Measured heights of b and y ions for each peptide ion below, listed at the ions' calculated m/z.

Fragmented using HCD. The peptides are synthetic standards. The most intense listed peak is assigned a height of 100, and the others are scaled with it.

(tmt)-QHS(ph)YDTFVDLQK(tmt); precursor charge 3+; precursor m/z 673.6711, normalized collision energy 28
(120.0811, 5%) = F immonium
(252.6708, 5%) = y2++
(309.2128, 4%) = y3++
(358.2288, 2%) = b1
(366.7263, 3%) = y4++
(376.2757, 51%) = y1
(416.2605, 3%) = y5++
(470.6918, 25%) = b5++
(495.2877, 3%) = b2
(504.3343, 75%) = y2
(521.2156, 31%) = b6++
(594.7499, 31%) = b7++
(617.4184, 34%) = y3
(644.2841, 26%) = b8++
(701.7975, 100%) = b9++
(732.4453, 88%) = y4
(758.3395, 5%) = b10++
(822.3688, 6%) = b11++
(831.5137, 26%) = y5
(940.3763, 5%) = b5
(978.5822, 4%) = y6

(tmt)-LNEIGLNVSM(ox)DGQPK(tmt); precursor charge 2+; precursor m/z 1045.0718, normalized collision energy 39
(343.2543, 21%) = b1
(376.2757, 15%) = y1
(457.2972, 18%) = b2
(473.3285, 100%) = y2
(586.3398, 50%) = b3
(601.3871, 2%) = y3
(658.4086, 27%) = y4
(699.4238, 19%) = b4
(756.4453, 20%) = b5
(773.4355, 4%) = y5
(869.5294, 12%) = b6
(983.5723, 15%) = b7
(1082.6407, 7%) = b8
(1169.6727, 2%) = b9

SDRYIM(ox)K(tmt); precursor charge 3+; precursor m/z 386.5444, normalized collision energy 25
(203.0663, 7%) = b2
(261.6190, 4%) = b4++
(262.1592, 17%) = y2++
(318.1610, 7%) = b5++
(318.7012, 7%) = y3++
(359.1674, 22%) = b3
(376.2757, 100%) = y1
(391.6787, 3%) = b6++
(400.2329, 1%) = y4++
(478.2834, 47%) = y5++
(522.2307, 67%) = b4
(523.3112, 93%) = y2
(535.7969, 55%) = y6++
(635.3148, 53%) = b5

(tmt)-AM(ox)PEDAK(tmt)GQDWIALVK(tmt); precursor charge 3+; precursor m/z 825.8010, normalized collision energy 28
(301.2073, 37%) = b1
(376.2757, 100%) = y1
(448.2427, 22%) = b2
(475.3441, 41%) = y2
(588.4282, 37%) = y3
(609.3337, 11%) = b7++
(659.4653, 78%) = y4
(701.8737, 7%) = b9++
(759.3871, 63%) = b10++
(772.5494, 26%) = y5
(789.3651, 22%) = b5
(844.0190, 70%) = y11++
(852.4268, 19%) = b11++
(901.5325, 11%) = y12++
(908.9688, 19%) = b12++
(944.4874, 15%) = b13++
(958.6287, 74%) = y6
(1001.0294, 7%) = b14++
(1014.5801, 41%) = y14++
(1050.5636, 7%) = b15++
(1073.6556, 11%) = y7
(1258.7357, 11%) = y9

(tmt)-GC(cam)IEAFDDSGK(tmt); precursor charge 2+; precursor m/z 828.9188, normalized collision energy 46
(287.1917, 41%) = b1
(376.2757, 15%) = y1
(433.2972, 13%) = y2
(447.2223, 100%) = b2
(449.2294, 2%) = y6++
(520.3292, 29%) = y3
(560.3064, 26%) = b3
(635.3562, 11%) = y4
(689.3490, 53%) = b4
(750.3831, 4%) = y5
(760.3861, 14%) = b5
(897.4515, 2%) = y6
(907.4545, 2%) = b6
(968.4886, 2%) = y7
(1022.4814, 4%) = b7
(1137.5084, 3%) = b8

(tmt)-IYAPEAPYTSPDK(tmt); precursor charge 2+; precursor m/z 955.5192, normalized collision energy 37
(343.2543, 88%) = b1
(376.2757, 83%) = y1
(491.3027, 4%) = y2
(506.3176, 100%) = b2
(518.7792, 1%) = y7++
(577.3547, 76%) = b3
(588.3555, 68%) = y3
(674.4075, 3%) = b4
(675.3875, 32%) = y4
(776.4351, 22%) = y5
(803.4501, 31%) = b5
(874.4872, 21%) = b6
(939.4985, 5%) = y6
(971.5400, 1%) = b7
(1036.5513, 36%) = y7
(1107.5884, 11%) = y8
(1134.6033, 2%) = b8
(1235.6510, 2%) = b9
(1236.6310, 3%) = y9
(1322.6830, 1%) = b10
(1333.6837, 14%) = y10
(1404.7208, 3%) = y11
(1534.7627, 1%) = b12
(1567.7842, 2%) = y12